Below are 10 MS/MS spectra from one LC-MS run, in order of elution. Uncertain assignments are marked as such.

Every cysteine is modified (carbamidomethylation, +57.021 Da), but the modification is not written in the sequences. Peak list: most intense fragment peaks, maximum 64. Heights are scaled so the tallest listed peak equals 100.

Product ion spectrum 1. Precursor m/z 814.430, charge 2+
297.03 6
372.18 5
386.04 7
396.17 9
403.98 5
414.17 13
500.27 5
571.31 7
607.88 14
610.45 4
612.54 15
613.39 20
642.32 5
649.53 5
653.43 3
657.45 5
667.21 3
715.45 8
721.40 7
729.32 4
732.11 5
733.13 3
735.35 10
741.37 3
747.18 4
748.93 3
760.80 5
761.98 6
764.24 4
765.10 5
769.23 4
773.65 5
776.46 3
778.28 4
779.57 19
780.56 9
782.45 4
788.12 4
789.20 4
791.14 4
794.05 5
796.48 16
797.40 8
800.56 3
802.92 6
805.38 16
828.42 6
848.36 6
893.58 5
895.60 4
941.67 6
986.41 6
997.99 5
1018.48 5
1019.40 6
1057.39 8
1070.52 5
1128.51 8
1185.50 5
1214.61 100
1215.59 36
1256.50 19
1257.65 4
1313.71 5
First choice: SVGAVPVGILGEDEGTK (prob. 0.90)
Matched peaks:
297.03 6 none
372.18 5 none
386.04 7 none
396.17 9 b5-H2O
403.98 5 none
414.17 13 b5
500.27 5 none
571.31 7 none
607.88 14 y12^2
610.45 4 b7
612.54 15 none
613.39 20 none
642.32 5 none
649.53 5 none
653.43 3 none
657.45 5 y13^2
667.21 3 none
715.45 8 none
721.40 7 y15^2
729.32 4 none
732.11 5 none
733.13 3 none
735.35 10 y7
741.37 3 none
747.18 4 none
748.93 3 none
760.80 5 none
761.98 6 none
764.24 4 none
765.10 5 none
769.23 4 none
773.65 5 none
776.46 3 none
778.28 4 none
779.57 19 none
780.56 9 none
782.45 4 none
788.12 4 none
789.20 4 none
791.14 4 none
794.05 5 none
796.48 16 none
797.40 8 none
800.56 3 none
802.92 6 none
805.38 16 precursor-H2O^2
828.42 6 none
848.36 6 y8
893.58 5 b10
895.60 4 none
941.67 6 none
986.41 6 none
997.99 5 none
1018.48 5 y10
1019.40 6 none
1057.39 8 none
1070.52 5 none
1128.51 8 none
1185.50 5 none
1214.61 100 y12
1215.59 36 y12 13C
1256.50 19 none
1257.65 4 none
1313.71 5 y13

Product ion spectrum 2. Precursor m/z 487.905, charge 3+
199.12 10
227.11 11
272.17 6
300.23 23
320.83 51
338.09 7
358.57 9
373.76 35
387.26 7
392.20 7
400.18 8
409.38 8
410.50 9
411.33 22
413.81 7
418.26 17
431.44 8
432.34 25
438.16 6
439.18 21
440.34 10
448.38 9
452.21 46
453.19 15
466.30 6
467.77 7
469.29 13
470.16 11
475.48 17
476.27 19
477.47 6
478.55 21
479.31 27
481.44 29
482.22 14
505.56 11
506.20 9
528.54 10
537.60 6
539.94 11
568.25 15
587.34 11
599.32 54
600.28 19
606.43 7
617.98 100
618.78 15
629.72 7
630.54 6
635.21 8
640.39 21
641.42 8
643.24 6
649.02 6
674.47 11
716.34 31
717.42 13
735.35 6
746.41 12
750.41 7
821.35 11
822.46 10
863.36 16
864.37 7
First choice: KDITEEFFNYR (prob. 0.99)
Matched peaks:
199.12 10 none
227.11 11 b2-NH3 or y3^2
272.17 6 none
300.23 23 y4^2
320.83 51 none
338.09 7 y2
358.57 9 b6^2
373.76 35 y5^2
387.26 7 none
392.20 7 none
400.18 8 none
409.38 8 none
410.50 9 none
411.33 22 none
413.81 7 none
418.26 17 none
431.44 8 none
432.34 25 b7^2
438.16 6 y6^2
439.18 21 none
440.34 10 none
448.38 9 none
452.21 46 y3
453.19 15 y3 13C
466.30 6 none
467.77 7 none
469.29 13 none
470.16 11 none
475.48 17 none
476.27 19 none
477.47 6 none
478.55 21 none
479.31 27 none
481.44 29 none
482.22 14 none
505.56 11 none
506.20 9 b8^2
528.54 10 none
537.60 6 none
539.94 11 none
568.25 15 none
587.34 11 b5
599.32 54 y4
600.28 19 y4 13C
606.43 7 none
617.98 100 none
618.78 15 none
629.72 7 none
630.54 6 none
635.21 8 none
640.39 21 none
641.42 8 none
643.24 6 none
649.02 6 none
674.47 11 none
716.34 31 b6
717.42 13 b6 13C
735.35 6 none
746.41 12 y5
750.41 7 none
821.35 11 none
822.46 10 none
863.36 16 b7
864.37 7 b7 13C

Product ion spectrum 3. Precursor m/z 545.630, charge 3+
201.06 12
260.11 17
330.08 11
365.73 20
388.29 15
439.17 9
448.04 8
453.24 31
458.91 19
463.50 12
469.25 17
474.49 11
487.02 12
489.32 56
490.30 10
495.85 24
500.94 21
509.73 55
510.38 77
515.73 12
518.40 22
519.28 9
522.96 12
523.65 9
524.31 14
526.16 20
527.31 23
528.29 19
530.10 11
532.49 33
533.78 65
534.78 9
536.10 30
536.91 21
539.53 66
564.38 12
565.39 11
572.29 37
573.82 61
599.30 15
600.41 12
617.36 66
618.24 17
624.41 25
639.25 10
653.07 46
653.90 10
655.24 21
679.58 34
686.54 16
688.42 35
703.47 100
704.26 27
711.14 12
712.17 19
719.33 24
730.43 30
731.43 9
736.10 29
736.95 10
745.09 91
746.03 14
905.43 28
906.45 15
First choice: KNESIFGELQTQLK (prob. 0.99)
Matched peaks:
201.06 12 none
260.11 17 y2
330.08 11 none
365.73 20 y6^2
388.29 15 y3
439.17 9 none
448.04 8 none
453.24 31 b8^2
458.91 19 y8^2
463.50 12 none
469.25 17 none
474.49 11 none
487.02 12 none
489.32 56 y4
490.30 10 y4 13C
495.85 24 none
500.94 21 b9-H2O^2
509.73 55 b9^2
510.38 77 none
515.73 12 none
518.40 22 none
519.28 9 none
522.96 12 none
523.65 9 none
524.31 14 none
526.16 20 none
527.31 23 none
528.29 19 none
530.10 11 none
532.49 33 y9^2
533.78 65 none
534.78 9 none
536.10 30 none
536.91 21 none
539.53 66 precursor-H2O^3
564.38 12 none
565.39 11 none
572.29 37 b5
573.82 61 b10^2
599.30 15 y5-H2O
600.41 12 none
617.36 66 y5
618.24 17 y5 13C
624.41 25 b11^2
639.25 10 none
653.07 46 none
653.90 10 none
655.24 21 none
679.58 34 b12-H2O^2
686.54 16 none
688.42 35 b12^2
703.47 100 none
704.26 27 none
711.14 12 none
712.17 19 none
719.33 24 b6
730.43 30 y6
731.43 9 y6 13C
736.10 29 none
736.95 10 none
745.09 91 b13^2
746.03 14 none
905.43 28 b8
906.45 15 b8 13C

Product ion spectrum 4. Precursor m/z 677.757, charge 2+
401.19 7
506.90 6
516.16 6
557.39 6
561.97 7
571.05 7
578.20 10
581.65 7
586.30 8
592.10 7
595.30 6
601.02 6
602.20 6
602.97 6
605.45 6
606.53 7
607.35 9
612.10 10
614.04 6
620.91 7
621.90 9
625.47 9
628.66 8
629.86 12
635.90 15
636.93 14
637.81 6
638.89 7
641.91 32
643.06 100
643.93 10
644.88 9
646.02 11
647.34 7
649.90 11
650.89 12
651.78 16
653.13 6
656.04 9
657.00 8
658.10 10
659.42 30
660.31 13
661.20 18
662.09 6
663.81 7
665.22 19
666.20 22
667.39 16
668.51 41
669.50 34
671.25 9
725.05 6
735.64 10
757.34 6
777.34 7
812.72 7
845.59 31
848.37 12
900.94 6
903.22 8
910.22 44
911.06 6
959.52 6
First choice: (+42.01)-MDM(+15.99)AAM(+15.99)NDPER (prob. 0.50); (+42.01)-M(+15.99)DMAAM(+15.99)NDPER (prob. 0.35)
Matched peaks under the best match:
401.19 7 y3
506.90 6 none
516.16 6 y4
557.39 6 none
561.97 7 none
571.05 7 none
578.20 10 b5
581.65 7 none
586.30 8 none
592.10 7 none
595.30 6 none
601.02 6 none
602.20 6 none
602.97 6 none
605.45 6 none
606.53 7 none
607.35 9 none
612.10 10 none
614.04 6 none
620.91 7 none
621.90 9 none
625.47 9 none
628.66 8 none
629.86 12 none
635.90 15 none
636.93 14 none
637.81 6 none
638.89 7 none
641.91 32 none
643.06 100 none
643.93 10 none
644.88 9 none
646.02 11 none
647.34 7 none
649.90 11 none
650.89 12 none
651.78 16 none
653.13 6 none
656.04 9 none
657.00 8 none
658.10 10 none
659.42 30 none
660.31 13 none
661.20 18 none
662.09 6 none
663.81 7 none
665.22 19 none
666.20 22 none
667.39 16 none
668.51 41 precursor-H2O^2
669.50 34 none
671.25 9 none
725.05 6 none
735.64 10 none
757.34 6 none
777.34 7 y6
812.72 7 none
845.59 31 none
848.37 12 y7
900.94 6 none
903.22 8 none
910.22 44 none
911.06 6 none
959.52 6 none

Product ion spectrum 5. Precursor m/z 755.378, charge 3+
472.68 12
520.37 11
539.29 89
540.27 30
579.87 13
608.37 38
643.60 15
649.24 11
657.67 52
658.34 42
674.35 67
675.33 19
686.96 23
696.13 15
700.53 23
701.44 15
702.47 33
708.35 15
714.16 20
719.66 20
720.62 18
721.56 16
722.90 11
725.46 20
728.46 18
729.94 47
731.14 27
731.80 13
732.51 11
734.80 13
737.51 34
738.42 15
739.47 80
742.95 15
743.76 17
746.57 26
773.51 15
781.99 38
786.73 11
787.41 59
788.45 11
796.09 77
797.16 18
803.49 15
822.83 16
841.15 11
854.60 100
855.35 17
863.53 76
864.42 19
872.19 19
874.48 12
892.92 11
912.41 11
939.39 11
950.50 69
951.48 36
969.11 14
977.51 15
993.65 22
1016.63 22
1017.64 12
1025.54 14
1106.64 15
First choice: RAENIWSTAEGVYLPVDESK (prob. 0.90)
Matched peaks:
472.68 12 none
520.37 11 none
539.29 89 none
540.27 30 none
579.87 13 b10^2
608.37 38 b11^2
643.60 15 none
649.24 11 none
657.67 52 b12^2
658.34 42 none
674.35 67 y6
675.33 19 y6 13C
686.96 23 none
696.13 15 none
700.53 23 none
701.44 15 none
702.47 33 none
708.35 15 none
714.16 20 none
719.66 20 none
720.62 18 none
721.56 16 none
722.90 11 none
725.46 20 none
728.46 18 none
729.94 47 none
731.14 27 none
731.80 13 none
732.51 11 none
734.80 13 none
737.51 34 none
738.42 15 none
739.47 80 b13^2
742.95 15 none
743.76 17 none
746.57 26 none
773.51 15 none
781.99 38 none
786.73 11 none
787.41 59 y7
788.45 11 y7 13C
796.09 77 b14^2
797.16 18 none
803.49 15 none
822.83 16 none
841.15 11 y15^2
854.60 100 none
855.35 17 none
863.53 76 none
864.42 19 none
872.19 19 none
874.48 12 none
892.92 11 none
912.41 11 none
939.39 11 none
950.50 69 y8
951.48 36 none
969.11 14 none
977.51 15 none
993.65 22 none
1016.63 22 none
1017.64 12 none
1025.54 14 none
1106.64 15 y10

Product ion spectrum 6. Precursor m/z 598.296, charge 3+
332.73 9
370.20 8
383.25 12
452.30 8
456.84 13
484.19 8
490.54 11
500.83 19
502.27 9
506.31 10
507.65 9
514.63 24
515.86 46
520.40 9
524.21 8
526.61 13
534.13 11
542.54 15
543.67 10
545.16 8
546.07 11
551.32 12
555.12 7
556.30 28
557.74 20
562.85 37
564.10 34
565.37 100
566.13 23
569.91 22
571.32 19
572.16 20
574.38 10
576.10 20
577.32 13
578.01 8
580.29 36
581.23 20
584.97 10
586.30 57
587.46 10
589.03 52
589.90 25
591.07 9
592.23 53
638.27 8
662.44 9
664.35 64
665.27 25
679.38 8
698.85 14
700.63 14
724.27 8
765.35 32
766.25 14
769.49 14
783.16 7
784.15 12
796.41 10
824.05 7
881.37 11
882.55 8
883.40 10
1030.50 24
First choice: THVDILSDFTPDFGTK (prob. 0.99)
Matched peaks:
332.73 9 none
370.20 8 none
383.25 12 none
452.30 8 y4
456.84 13 y8^2
484.19 8 none
490.54 11 none
500.83 19 none
502.27 9 none
506.31 10 none
507.65 9 none
514.63 24 b9^2 or y9^2
515.86 46 none
520.40 9 none
524.21 8 none
526.61 13 none
534.13 11 none
542.54 15 none
543.67 10 none
545.16 8 none
546.07 11 none
551.32 12 none
555.12 7 none
556.30 28 none
557.74 20 y10^2
562.85 37 none
564.10 34 none
565.37 100 b10^2
566.13 23 none
569.91 22 none
571.32 19 none
572.16 20 none
574.38 10 none
576.10 20 none
577.32 13 none
578.01 8 none
580.29 36 none
581.23 20 none
584.97 10 none
586.30 57 none
587.46 10 none
589.03 52 none
589.90 25 none
591.07 9 none
592.23 53 precursor-H2O^3
638.27 8 none
662.44 9 none
664.35 64 y6
665.27 25 y6 13C
679.38 8 b6
698.85 14 none
700.63 14 none
724.27 8 none
765.35 32 y7
766.25 14 none
769.49 14 none
783.16 7 none
784.15 12 none
796.41 10 none
824.05 7 b15^2
881.37 11 b8
882.55 8 b8 13C
883.40 10 none
1030.50 24 none

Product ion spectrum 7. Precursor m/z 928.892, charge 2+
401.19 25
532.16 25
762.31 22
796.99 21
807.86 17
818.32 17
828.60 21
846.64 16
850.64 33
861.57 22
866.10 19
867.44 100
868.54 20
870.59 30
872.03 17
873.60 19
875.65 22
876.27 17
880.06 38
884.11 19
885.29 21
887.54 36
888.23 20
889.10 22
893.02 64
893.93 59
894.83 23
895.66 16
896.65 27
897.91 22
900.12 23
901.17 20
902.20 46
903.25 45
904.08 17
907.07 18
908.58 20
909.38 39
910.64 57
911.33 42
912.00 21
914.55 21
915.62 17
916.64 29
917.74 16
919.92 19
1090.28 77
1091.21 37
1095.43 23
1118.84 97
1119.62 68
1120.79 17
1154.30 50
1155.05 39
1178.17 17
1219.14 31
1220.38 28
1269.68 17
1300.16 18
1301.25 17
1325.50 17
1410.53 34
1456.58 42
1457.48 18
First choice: DPAYWESAEEFMPER (prob. 0.90)
Matched peaks:
401.19 25 y3
532.16 25 y4
762.31 22 b6
796.99 21 none
807.86 17 none
818.32 17 none
828.60 21 none
846.64 16 none
850.64 33 none
861.57 22 none
866.10 19 none
867.44 100 none
868.54 20 none
870.59 30 none
872.03 17 none
873.60 19 none
875.65 22 none
876.27 17 none
880.06 38 none
884.11 19 none
885.29 21 none
887.54 36 none
888.23 20 none
889.10 22 none
893.02 64 none
893.93 59 none
894.83 23 none
895.66 16 none
896.65 27 none
897.91 22 none
900.12 23 none
901.17 20 none
902.20 46 none
903.25 45 none
904.08 17 none
907.07 18 none
908.58 20 none
909.38 39 none
910.64 57 none
911.33 42 none
912.00 21 none
914.55 21 none
915.62 17 none
916.64 29 none
917.74 16 none
919.92 19 precursor-H2O^2
1090.28 77 none
1091.21 37 none
1095.43 23 y9
1118.84 97 none
1119.62 68 none
1120.79 17 none
1154.30 50 none
1155.05 39 none
1178.17 17 none
1219.14 31 none
1220.38 28 none
1269.68 17 none
1300.16 18 none
1301.25 17 none
1325.50 17 b11
1410.53 34 y11
1456.58 42 b12
1457.48 18 b12 13C

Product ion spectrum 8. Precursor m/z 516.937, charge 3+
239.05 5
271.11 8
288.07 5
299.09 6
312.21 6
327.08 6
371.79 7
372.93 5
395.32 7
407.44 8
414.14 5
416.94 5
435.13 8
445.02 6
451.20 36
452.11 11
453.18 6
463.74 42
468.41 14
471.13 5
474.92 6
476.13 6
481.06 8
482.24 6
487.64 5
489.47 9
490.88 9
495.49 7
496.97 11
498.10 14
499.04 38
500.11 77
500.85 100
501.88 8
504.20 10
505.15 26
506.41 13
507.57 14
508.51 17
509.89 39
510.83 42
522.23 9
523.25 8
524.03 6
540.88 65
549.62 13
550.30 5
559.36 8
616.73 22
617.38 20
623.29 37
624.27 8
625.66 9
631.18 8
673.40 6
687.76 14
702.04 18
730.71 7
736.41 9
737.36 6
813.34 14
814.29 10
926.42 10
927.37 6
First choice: AGGLDADAAALTAYLR (prob. 0.99)
Matched peaks:
239.05 5 none
271.11 8 none
288.07 5 y2
299.09 6 b4
312.21 6 y5^2
327.08 6 none
371.79 7 b9^2
372.93 5 none
395.32 7 none
407.44 8 none
414.14 5 b5
416.94 5 none
435.13 8 none
445.02 6 none
451.20 36 y3
452.11 11 y3 13C
453.18 6 none
463.74 42 b11^2
468.41 14 none
471.13 5 none
474.92 6 none
476.13 6 none
481.06 8 none
482.24 6 none
487.64 5 none
489.47 9 none
490.88 9 none
495.49 7 none
496.97 11 none
498.10 14 none
499.04 38 none
500.11 77 none
500.85 100 none
501.88 8 none
504.20 10 y4-H2O
505.15 26 y4-NH3 or b12-H2O^2
506.41 13 none
507.57 14 none
508.51 17 none
509.89 39 none
510.83 42 precursor-H2O^3
522.23 9 y4
523.25 8 none
524.03 6 none
540.88 65 b13-H2O^2
549.62 13 b13^2
550.30 5 none
559.36 8 y11-H2O^2
616.73 22 none
617.38 20 none
623.29 37 y5
624.27 8 y5 13C
625.66 9 y12^2
631.18 8 b14^2
673.40 6 none
687.76 14 b15^2
702.04 18 y14-H2O^2
730.71 7 none
736.41 9 y6
737.36 6 none
813.34 14 b10
814.29 10 none
926.42 10 b11
927.37 6 b11 13C

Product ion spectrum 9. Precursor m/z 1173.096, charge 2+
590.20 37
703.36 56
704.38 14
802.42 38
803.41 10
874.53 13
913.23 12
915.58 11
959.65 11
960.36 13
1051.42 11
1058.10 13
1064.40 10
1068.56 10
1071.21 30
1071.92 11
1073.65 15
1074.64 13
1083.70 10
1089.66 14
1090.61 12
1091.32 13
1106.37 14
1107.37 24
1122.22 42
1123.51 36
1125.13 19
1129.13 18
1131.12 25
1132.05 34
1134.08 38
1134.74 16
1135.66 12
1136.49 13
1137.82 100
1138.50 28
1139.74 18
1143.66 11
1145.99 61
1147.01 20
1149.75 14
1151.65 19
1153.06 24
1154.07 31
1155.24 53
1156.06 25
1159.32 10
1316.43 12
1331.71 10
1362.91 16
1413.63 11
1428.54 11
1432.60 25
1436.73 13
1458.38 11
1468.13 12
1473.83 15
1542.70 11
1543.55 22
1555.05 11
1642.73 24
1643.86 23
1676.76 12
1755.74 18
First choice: IAEDLQDQTEESALVISGITGR (prob. 0.90)
Matched peaks:
590.20 37 y6
703.36 56 y7
704.38 14 y7 13C
802.42 38 y8
803.41 10 y8 13C
874.53 13 none
913.23 12 b8
915.58 11 y9
959.65 11 none
960.36 13 none
1051.42 11 none
1058.10 13 none
1064.40 10 none
1068.56 10 none
1071.21 30 none
1071.92 11 none
1073.65 15 y11
1074.64 13 none
1083.70 10 none
1089.66 14 none
1090.61 12 none
1091.32 13 none
1106.37 14 none
1107.37 24 none
1122.22 42 none
1123.51 36 none
1125.13 19 none
1129.13 18 none
1131.12 25 none
1132.05 34 none
1134.08 38 none
1134.74 16 none
1135.66 12 none
1136.49 13 none
1137.82 100 none
1138.50 28 none
1139.74 18 none
1143.66 11 none
1145.99 61 none
1147.01 20 none
1149.75 14 none
1151.65 19 none
1153.06 24 none
1154.07 31 none
1155.24 53 none
1156.06 25 none
1159.32 10 none
1316.43 12 none
1331.71 10 y13
1362.91 16 none
1413.63 11 none
1428.54 11 none
1432.60 25 y14
1436.73 13 none
1458.38 11 none
1468.13 12 none
1473.83 15 none
1542.70 11 y15-H2O
1543.55 22 b14
1555.05 11 none
1642.73 24 b15
1643.86 23 b15 13C
1676.76 12 none
1755.74 18 b16

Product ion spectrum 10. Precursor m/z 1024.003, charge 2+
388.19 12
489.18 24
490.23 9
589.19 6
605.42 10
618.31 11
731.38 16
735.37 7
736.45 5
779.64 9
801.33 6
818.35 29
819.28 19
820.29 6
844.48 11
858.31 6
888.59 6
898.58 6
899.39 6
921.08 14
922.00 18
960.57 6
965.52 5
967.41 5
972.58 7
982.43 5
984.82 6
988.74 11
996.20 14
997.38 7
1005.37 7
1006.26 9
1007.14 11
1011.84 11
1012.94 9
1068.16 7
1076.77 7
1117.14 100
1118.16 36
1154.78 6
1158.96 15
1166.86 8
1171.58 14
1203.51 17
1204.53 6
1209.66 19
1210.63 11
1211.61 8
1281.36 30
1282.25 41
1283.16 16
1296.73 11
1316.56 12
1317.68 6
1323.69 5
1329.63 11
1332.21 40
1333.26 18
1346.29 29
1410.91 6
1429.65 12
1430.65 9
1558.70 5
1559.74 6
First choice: (+42.01)-AEQFAESANNVIIEEVNK (prob. 0.90)
Matched peaks:
388.19 12 none
489.18 24 y4
490.23 9 none
589.19 6 b5
605.42 10 none
618.31 11 y5
731.38 16 y6
735.37 7 none
736.45 5 none
779.64 9 none
801.33 6 none
818.35 29 none
819.28 19 none
820.29 6 none
844.48 11 y7
858.31 6 b8-H2O
888.59 6 none
898.58 6 none
899.39 6 none
921.08 14 none
922.00 18 none
960.57 6 none
965.52 5 none
967.41 5 y17^2
972.58 7 none
982.43 5 none
984.82 6 none
988.74 11 none
996.20 14 none
997.38 7 none
1005.37 7 none
1006.26 9 none
1007.14 11 none
1011.84 11 none
1012.94 9 none
1068.16 7 none
1076.77 7 none
1117.14 100 none
1118.16 36 none
1154.78 6 none
1158.96 15 none
1166.86 8 none
1171.58 14 y10
1203.51 17 b11
1204.53 6 b11 13C
1209.66 19 none
1210.63 11 none
1211.61 8 none
1281.36 30 none
1282.25 41 none
1283.16 16 none
1296.73 11 none
1316.56 12 b12
1317.68 6 b12 13C
1323.69 5 none
1329.63 11 y12
1332.21 40 none
1333.26 18 none
1346.29 29 none
1410.91 6 none
1429.65 12 b13
1430.65 9 b13 13C
1558.70 5 b14
1559.74 6 b14 13C

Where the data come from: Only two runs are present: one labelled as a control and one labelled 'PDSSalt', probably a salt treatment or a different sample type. The peptides result from digestion with trypsin. Ions fragmented via CID. Fragment m/z values are accurate only to about 0.5.